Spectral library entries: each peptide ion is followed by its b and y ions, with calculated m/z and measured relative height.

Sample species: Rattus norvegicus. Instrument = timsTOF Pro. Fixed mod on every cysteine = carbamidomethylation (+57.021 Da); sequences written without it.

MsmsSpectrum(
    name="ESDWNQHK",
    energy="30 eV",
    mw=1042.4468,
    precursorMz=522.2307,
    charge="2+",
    peakList={332.1088: (92, "b3"), 526.2732: (84, "y4"), 632.2311: (91, "b5"), 712.3525: (70, "y5"), 760.2897: (94, "b6"), 827.3795: (100, "y6"), 914.4115: (72, "y7")}
)

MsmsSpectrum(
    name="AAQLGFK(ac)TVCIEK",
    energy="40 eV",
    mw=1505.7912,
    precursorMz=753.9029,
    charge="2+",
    peakList={271.1401: (100, "b3"), 276.1554: (22, "y2"), 384.2242: (26, "b4"), 389.2395: (22, "y3"), 441.2456: (58, "b5"), 549.2701: (74, "y4"), 588.3140: (36, "b6"), 648.3385: (40, "y5"), 749.3862: (91, "y6"), 758.4196: (20, "b7"), 859.4672: (10, "b8"), 919.4918: (50, "y7"), 958.5356: (4, "b9"), 1066.5602: (60, "y8"), 1118.5663: (7, "b10"), 1123.5817: (99, "y9"), 1236.6656: (53, "y10"), 1364.7242: (9, "y11")}
)

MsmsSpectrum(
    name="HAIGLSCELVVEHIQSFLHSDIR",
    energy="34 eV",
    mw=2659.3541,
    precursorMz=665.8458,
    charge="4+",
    peakList={322.1874: (32, "b3"), 492.2929: (6, "b5"), 627.3209: (26, "y5"), 740.4050: (35, "y6"), 741.3784: (100, "y12^2"), 840.4468: (32, "y14^2"), 868.3982: (11, "b8"), 961.5101: (30, "y16^2"), 981.4822: (23, "b9"), 1017.5275: (50, "b18^2"), 1080.5507: (5, "b10"), 1102.5640: (31, "y9"), 1481.7495: (16, "y12")}
)

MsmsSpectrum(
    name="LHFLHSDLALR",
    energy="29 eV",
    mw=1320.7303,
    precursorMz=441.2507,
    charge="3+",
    peakList={398.2187: (100, "b3"), 472.3242: (50, "y4"), 511.3027: (52, "b4"), 536.3009: (93, "y9^2"), 587.3511: (50, "y5"), 674.3832: (74, "y6"), 735.3937: (60, "b6"), 924.5261: (37, "y8")}
)

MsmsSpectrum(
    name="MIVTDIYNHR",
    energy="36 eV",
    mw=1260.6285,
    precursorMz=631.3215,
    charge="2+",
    peakList={245.1318: (49, "b2"), 344.2002: (83, "b3"), 426.2208: (44, "y3"), 445.2479: (50, "b4"), 560.2748: (52, "b5"), 589.2841: (42, "y4"), 702.3682: (59, "y5"), 817.3951: (56, "y6"), 918.4428: (100, "y7"), 1017.5112: (76, "y8"), 1130.5953: (50, "y9")}
)

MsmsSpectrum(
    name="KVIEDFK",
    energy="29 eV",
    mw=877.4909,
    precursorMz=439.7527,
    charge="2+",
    peakList={294.1812: (100, "y2"), 409.2082: (37, "y3"), 538.2507: (21, "y4"), 585.3243: (35, "b5"), 651.3348: (87, "y5"), 732.3926: (26, "b6"), 750.4033: (34, "y6")}
)

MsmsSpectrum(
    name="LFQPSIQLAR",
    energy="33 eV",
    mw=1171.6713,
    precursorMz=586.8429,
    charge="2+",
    peakList={261.1598: (46, "b2"), 359.2401: (41, "y3"), 389.2183: (18, "b3"), 487.2987: (30, "y4"), 600.3828: (24, "y5"), 687.4148: (20, "y6"), 784.4676: (100, "y7"), 912.5261: (32, "y8"), 1059.5946: (10, "y9")}
)

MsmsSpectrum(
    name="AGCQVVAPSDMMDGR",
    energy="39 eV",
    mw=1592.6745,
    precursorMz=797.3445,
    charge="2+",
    peakList={232.1404: (39, "y2"), 289.0965: (44, "b3"), 347.1674: (32, "y3"), 417.1551: (36, "b4"), 478.2079: (28, "y4"), 516.2235: (75, "b5"), 609.2484: (21, "y5"), 615.2919: (57, "b6"), 686.3290: (92, "b7"), 724.2753: (4, "y6"), 811.3073: (43, "y7"), 870.4138: (3, "b9"), 908.3600: (100, "y8"), 979.3972: (39, "y9"), 1078.4656: (54, "y10"), 1177.5341: (28, "y11"), 1247.5217: (13, "b12"), 1305.5925: (20, "y12")}
)

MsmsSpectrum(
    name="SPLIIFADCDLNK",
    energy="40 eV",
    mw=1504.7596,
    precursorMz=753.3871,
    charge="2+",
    peakList={261.1557: (51, "y2"), 298.1761: (100, "b3"), 374.2398: (38, "y3"), 411.2602: (45, "b4"), 489.2667: (27, "y4"), 524.3442: (26, "b5"), 649.2974: (43, "y5"), 671.4127: (22, "b6"), 742.4498: (31, "b7"), 764.3243: (40, "y6"), 835.3615: (32, "y7"), 982.4299: (51, "y8"), 1095.5139: (47, "y9"), 1132.5343: (28, "b10"), 1208.5980: (21, "y10"), 1321.6820: (16, "y11")}
)

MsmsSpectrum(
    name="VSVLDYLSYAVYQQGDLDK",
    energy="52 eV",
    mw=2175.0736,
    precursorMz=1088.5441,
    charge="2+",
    peakList={262.1397: (69, "y2"), 514.2871: (31, "b5"), 547.2722: (51, "y5"), 675.3308: (65, "y6"), 677.3505: (67, "b6"), 790.4345: (100, "b7"), 803.3894: (29, "y7"), 877.4666: (64, "b8"), 966.4527: (71, "y8"), 1040.5299: (64, "b9"), 1065.5211: (48, "y9"), 1136.5582: (31, "y10"), 1210.6354: (29, "b11"), 1299.6216: (85, "y11"), 1386.6536: (31, "y12"), 1499.7377: (68, "y13"), 1501.7573: (85, "b13")}
)

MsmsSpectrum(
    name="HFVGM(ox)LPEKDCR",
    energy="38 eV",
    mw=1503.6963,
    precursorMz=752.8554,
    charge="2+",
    peakList={285.1346: (57, "b2"), 335.1496: (66, "y2"), 384.2030: (54, "b3"), 441.2245: (66, "b4"), 588.2599: (35, "b5"), 701.3439: (53, "b6"), 804.3669: (100, "y6"), 917.4509: (99, "y7"), 1121.5078: (45, "y9"), 1170.5612: (57, "b10"), 1220.5762: (24, "y10")}
)

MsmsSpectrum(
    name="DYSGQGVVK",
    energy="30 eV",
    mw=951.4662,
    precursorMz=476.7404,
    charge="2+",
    peakList={366.1296: (18, "b3"), 402.2711: (48, "y4"), 551.2096: (18, "b5"), 587.3511: (55, "y6"), 608.2311: (29, "b6"), 674.3832: (100, "y7"), 806.3679: (25, "b8")}
)

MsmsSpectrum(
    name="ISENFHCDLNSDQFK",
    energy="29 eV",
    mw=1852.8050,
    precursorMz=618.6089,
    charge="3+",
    peakList={422.2398: (49, "y3"), 502.2005: (67, "b8^2"), 624.2988: (38, "y5"), 632.2748: (25, "y10^2"), 705.8090: (43, "y11^2"), 728.3362: (76, "b6"), 738.3417: (29, "y6"), 827.3517: (23, "y13^2"), 851.4258: (32, "y7"), 870.8677: (100, "y14^2"), 966.4527: (41, "y8"), 1003.3938: (19, "b8"), 1126.4834: (29, "y9"), 1263.5422: (24, "y10")}
)